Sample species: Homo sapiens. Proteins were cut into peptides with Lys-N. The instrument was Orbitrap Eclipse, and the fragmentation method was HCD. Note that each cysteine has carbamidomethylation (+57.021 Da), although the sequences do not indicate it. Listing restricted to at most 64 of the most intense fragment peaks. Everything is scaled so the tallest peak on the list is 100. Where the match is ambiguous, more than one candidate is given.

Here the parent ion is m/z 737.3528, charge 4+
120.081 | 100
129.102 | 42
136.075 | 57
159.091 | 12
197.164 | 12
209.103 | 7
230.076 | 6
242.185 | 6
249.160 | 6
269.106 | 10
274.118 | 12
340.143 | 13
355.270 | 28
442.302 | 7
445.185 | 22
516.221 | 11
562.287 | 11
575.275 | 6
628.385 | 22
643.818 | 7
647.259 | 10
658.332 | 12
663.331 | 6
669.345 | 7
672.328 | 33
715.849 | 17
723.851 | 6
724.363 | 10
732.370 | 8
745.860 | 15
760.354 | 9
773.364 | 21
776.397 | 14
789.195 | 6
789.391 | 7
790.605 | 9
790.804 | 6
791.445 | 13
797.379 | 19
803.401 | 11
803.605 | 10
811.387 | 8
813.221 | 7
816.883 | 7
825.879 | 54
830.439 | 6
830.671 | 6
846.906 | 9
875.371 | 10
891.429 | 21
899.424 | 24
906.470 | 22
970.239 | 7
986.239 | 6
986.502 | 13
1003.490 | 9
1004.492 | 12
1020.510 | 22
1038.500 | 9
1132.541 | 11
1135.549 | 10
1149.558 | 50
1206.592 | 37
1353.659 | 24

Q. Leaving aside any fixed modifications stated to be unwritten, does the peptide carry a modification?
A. None to report.

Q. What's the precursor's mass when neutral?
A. 2945.382 Da, calculated as (m/z − 1.00728) × 4.

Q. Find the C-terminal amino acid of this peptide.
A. Serine (S).

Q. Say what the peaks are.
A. immonium F at 120.081, immonium Y at 136.075, immonium W at 159.091, int. AH at 209.103, int. DN at 230.076, b2 at 242.185, int. HM at 269.106, int. SW at 274.118, int. MAH at 340.143, b3 at 355.270, b4 at 442.302, y4 at 445.185, y5 at 516.221, b9^2+ at 575.275, b5 at 628.385, y6 at 647.259, b16^3+ at 658.332, y12-18^2+ at 663.331, y12^2+ at 672.328, y13^2+ at 715.849, y7 at 760.354, b6 at 791.445, y14^2+ at 797.379, y15-18^2+ at 816.883, y15^2+ at 825.879, y8 at 875.371, y16^2+ at 899.424, b7 at 906.470, b8-17 at 1003.490, b8 at 1020.510, b9-17 at 1132.541, b9 at 1149.558, b11 at 1353.659

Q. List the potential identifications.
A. KLISWYDNEFGYSNRVVDLMAHMAS
Confidence in the match: 0.99

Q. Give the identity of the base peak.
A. The peak at m/z 120.081 belongs to immonium F, i.e. the immonium ion of phenylalanine.

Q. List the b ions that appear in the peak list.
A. b2, b3, b4, b5, b6, b7, b8, b9, b11 and b16.

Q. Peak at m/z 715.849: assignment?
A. The ion y13^2+ accounts for m/z 715.849: the last 13 residues (SNRVVDLMAHMAS), charge 2+.

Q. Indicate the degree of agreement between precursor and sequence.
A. The error is -0.7 ppm relative to the theoretical m/z of 737.3533.